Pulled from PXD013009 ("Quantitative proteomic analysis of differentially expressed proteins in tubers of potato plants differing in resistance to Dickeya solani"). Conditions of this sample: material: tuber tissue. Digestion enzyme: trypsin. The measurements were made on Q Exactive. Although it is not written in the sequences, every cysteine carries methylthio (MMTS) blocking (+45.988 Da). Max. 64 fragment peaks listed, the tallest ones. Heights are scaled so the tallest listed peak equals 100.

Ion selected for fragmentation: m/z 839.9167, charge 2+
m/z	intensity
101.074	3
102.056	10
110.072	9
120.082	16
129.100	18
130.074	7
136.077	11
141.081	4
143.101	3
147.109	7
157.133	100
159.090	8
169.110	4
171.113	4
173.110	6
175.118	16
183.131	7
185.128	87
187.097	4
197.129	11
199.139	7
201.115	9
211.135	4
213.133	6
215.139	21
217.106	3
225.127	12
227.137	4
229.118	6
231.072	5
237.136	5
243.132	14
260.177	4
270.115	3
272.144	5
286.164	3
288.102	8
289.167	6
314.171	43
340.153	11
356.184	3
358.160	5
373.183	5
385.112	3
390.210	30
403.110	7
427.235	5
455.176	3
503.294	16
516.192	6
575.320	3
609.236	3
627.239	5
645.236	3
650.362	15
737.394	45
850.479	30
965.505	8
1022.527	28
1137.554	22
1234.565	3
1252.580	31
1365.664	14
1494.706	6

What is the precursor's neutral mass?
Computed: 1677.819 Da. Method: (m/z − 1.00728) × 2.

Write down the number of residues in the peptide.
Residue count: 15.

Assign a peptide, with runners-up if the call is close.
AIELDDGDISFITNR
Confidence: 99%

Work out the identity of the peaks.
[(157.133, "a2"), (185.128, "b2"), (737.394, "y6"), (314.171, "b3"), (1252.580, "y11"), (390.210, "y3"), (850.479, "y7"), (1022.527, "y9"), (1137.554, "y10"), (215.139, "internal-IT"), (175.118, "y1"), (503.294, "y4"), (120.082, "immonium F"), (650.362, "y5"), (1365.664, "y12"), (243.132, "internal-IE"), (340.153, "internal-ELD-H2O"), (197.129, "internal-IT-H2O"), (102.056, "immonium E"), (965.505, "y8"), (403.110, "internal-DDGD"), (1494.706, "y13"), (229.118, "internal-LD"), (373.183, "y3-NH3"), (358.160, "internal-ELD"), (1234.565, "y11-H2O")]

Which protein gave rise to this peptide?
STI1 domain-containing protein (KY290_035441, A0ABQ7U7W9), residues 277 to 291.

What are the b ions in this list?
b2 and b3.